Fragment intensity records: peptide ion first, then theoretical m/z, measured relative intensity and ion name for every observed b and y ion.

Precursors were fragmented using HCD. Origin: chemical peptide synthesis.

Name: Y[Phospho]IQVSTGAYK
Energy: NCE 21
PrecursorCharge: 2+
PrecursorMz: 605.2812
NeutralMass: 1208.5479
[626.314,10000] [y6]
[725.383,7500] [y7]
[853.441,7300] [y8]
[485.180,4600] [b3]
[584.248,3999] [b4]
[357.121,3899] [b2]
[427.224,2200] [y8++]
[539.282,1400] [y5]
[438.235,1000] [y4]
[310.176,800] [y2]
[147.113,500] [y1]
[483.766,500] [y9++]
[900.386,500] [b8]
[671.280,400] [b5]
[1063.450,300] [b9]
[270.145,200] [y5++]
[381.213,200] [y3]
[966.525,100] [y9]
//

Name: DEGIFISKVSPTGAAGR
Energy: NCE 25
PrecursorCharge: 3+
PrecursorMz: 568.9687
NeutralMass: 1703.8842
[645.862,10000] [y13++]
[302.098,3501] [b3]
[730.915,3101] [y15++]
[572.328,1801] [y12++]
[515.786,1700] [y11++]
[629.337,1700] [y7]
[245.077,1600] [b2]
[315.172,1500] [y7++]
[415.182,1400] [b4]
[716.369,1000] [y8]
[431.236,600] [y5]
[358.688,500] [y8++]
[702.404,500] [y14++]
[815.437,500] [y9]
[472.270,400] [y10++]
[532.284,400] [y6]
[538.785,300] [b10++]
[562.251,300] [b5]
[1076.562,300] [b10]
[675.335,200] [b6]
[989.530,200] [b9]
[1030.564,200] [y11]
[445.735,100] [b8++]
[890.462,100] [b8]
//

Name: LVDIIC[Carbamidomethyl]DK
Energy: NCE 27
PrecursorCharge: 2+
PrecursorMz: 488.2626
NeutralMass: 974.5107
[763.365,10000] [y6]
[213.160,3799] [b2]
[422.170,2000] [y3]
[535.254,1899] [y4]
[328.187,1600] [b3]
[648.339,1200] [y5]
[862.434,1200] [y7]
[262.140,400] [y2]
[147.113,200] [y1]
[441.271,200] [b4]
[431.721,100] [y7++]
//

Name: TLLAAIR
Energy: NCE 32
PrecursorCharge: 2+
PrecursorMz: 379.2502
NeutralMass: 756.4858
[543.361,10000] [y5]
[430.277,4700] [y4]
[215.139,2500] [b2]
[175.119,1899] [y1]
[359.240,1100] [y3]
[656.445,400] [y6]
[288.203,300] [y2]
[272.184,100] [y5++]
[328.223,100] [b3]
//

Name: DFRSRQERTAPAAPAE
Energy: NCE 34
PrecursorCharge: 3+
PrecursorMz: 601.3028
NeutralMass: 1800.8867
[743.879,10000] [b13++]
[316.150,7798] [y3]
[708.361,2900] [b12++]
[148.060,2800] [y1]
[219.098,1899] [y2]
[827.924,900] [b15++]
[692.352,700] [y13++]
[331.672,600] [b5++]
[387.187,600] [y4]
[727.362,500] [y8]
[624.316,400] [b10++]
[770.403,400] [y14++]
[538.273,300] [b8++]
[792.406,300] [b14++]
//

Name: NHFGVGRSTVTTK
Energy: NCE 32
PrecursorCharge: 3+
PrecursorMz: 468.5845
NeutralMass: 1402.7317
[576.822,10000] [y11++]
[252.109,7700] [b2]
[503.288,5200] [y10++]
[147.113,3401] [y1]
[248.160,2500] [y2]
[399.178,1500] [b3]
[349.208,1200] [y3]
[478.738,1000] [b9++]
[528.273,900] [b10++]
[578.797,700] [b11++]
[636.356,500] [y6]
[425.243,400] [y8++]
[612.289,400] [b6]
[645.352,400] [y12++]
[456.199,300] [b4]
[474.777,300] [y9++]
[555.267,300] [b5]
[428.215,200] [b8++]
[849.479,200] [y8]
[1005.569,200] [y10]
[448.277,100] [y4]
[956.470,100] [b9]
//

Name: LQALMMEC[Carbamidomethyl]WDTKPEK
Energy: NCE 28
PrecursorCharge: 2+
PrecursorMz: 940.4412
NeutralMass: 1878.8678
[313.187,10000] [b3]
[373.208,8599] [y3]
[242.150,7300] [b2]
[1323.571,5801] [y10]
[819.870,5200] [y13++]
[1454.611,4800] [y11]
[1192.530,3601] [y9]
[602.351,3000] [y5]
[1063.488,2900] [y8]
[784.351,2300] [y12++]
[426.271,2200] [b4]
[883.899,2000] [y14++]
[903.457,1899] [y7]
[817.395,1600] [b7]
[557.312,1000] [b5]
[717.378,800] [y6]
[1567.695,700] [y12]
[276.155,500] [y2]
//

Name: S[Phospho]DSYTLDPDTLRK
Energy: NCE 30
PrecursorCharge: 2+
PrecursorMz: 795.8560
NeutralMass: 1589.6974
[729.425,10000] [y6]
[844.452,3401] [y7]
[1058.584,2900] [y9]
[957.536,2200] [y8]
[654.843,1200] [y11++]
[517.346,1100] [y4]
[611.327,900] [y10++]
[370.065,800] [b3]
[1221.647,600] [y10]
[529.796,500] [y9++]
[712.357,400] [y12++]
[283.033,300] [b2]
[634.176,300] [b5]
[147.113,200] [y1]
[303.214,200] [y2]
[862.287,200] [b7]
[365.216,100] [y6++]
[416.298,100] [y3]
[533.128,100] [b4]
[632.373,100] [y5]
//

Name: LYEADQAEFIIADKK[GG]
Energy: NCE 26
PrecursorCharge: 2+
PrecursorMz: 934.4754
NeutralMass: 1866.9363
[575.315,10000] [y4]
[688.399,8301] [y5]
[948.551,5801] [y7]
[1077.594,5801] [y8]
[1148.631,5200] [y9]
[277.155,5098] [b2]
[801.483,4199] [y6]
[406.197,3899] [b3]
[504.278,3899] [y3]
[389.251,3701] [y2]
[791.357,3101] [b7]
[1391.717,3101] [y11]
[877.933,3000] [y14++]
[261.156,2800] [y1]
[796.402,2800] [y13++]
[920.400,2800] [b8]
[1462.754,2700] [y12]
[1276.690,2300] [y10]
[1067.468,2200] [b9]
[720.320,1899] [b6]
[1180.552,1899] [b10]
[477.234,1801] [b4]
[592.261,1700] [b5]
[1293.636,1500] [b11]
[1591.796,1200] [y13]
[731.880,1000] [y12++]
//

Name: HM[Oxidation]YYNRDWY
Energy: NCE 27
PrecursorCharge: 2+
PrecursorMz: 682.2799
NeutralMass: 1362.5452
[1079.458,10000] [y7]
[285.102,4199] [b2]
[1226.494,3701] [y8]
[916.395,2700] [y6]
[591.743,2200] [b8++]
[498.703,2000] [b7++]
[753.331,1100] [y5]
[182.081,500] [y1]
[448.165,500] [b3]
[368.160,400] [y2]
[613.750,400] [y8++]
[639.289,400] [y4]
[996.399,400] [b7]
[441.190,300] [b6++]
[611.228,300] [b4]
[725.271,100] [b5]
[881.372,100] [b6]
//

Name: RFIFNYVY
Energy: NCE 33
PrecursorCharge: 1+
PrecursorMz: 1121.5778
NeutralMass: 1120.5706
[940.504,10000] [b7]
[841.436,5732] [b6]
[564.329,4607] [b4]
[678.372,4382] [b5]
[417.261,2585] [b3]
//

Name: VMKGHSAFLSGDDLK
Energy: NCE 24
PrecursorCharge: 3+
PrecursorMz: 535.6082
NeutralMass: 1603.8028
[634.304,10000] [y6]
[687.854,7002] [y13++]
[673.314,5298] [b13++]
[260.197,4800] [y2]
[486.260,4500] [b9++]
[747.388,4299] [y7]
[429.718,3999] [b8++]
[753.375,3899] [y14++]
[894.457,3401] [y8]
[356.184,2800] [b7++]
[547.272,2600] [y5]
[231.116,1500] [b2]
[529.776,1400] [b10++]
[858.429,1400] [b8]
[711.361,1300] [b7]
[147.113,1200] [y1]
[320.665,900] [b6++]
[553.292,900] [b5]
[623.807,800] [y12++]
[374.198,700] [y7++]
[375.224,700] [y3]
[615.800,500] [b12++]
[965.494,500] [y9]
[971.513,500] [b9]
[277.149,400] [b5++]
[317.656,400] [y6++]
[447.732,400] [y8++]
[526.767,400] [y10++]
[490.251,300] [y4]
[595.296,300] [y11++]
[729.856,300] [b14++]
[1052.526,300] [y10]
[558.287,100] [b11++]
//

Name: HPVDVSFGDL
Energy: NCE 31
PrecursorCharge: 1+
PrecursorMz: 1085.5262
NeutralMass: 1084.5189
[235.119,10000] [b2]
[954.432,4500] [b9]
[449.214,4199] [b4]
[548.283,4099] [b5]
[334.187,2600] [b3]
[948.467,2400] [y9]
[635.315,2000] [b6]
[451.219,1000] [y4]
[538.251,900] [y5]
[782.383,900] [b7]
[839.405,700] [b8]
[851.415,500] [y8]
[752.346,400] [y7]
//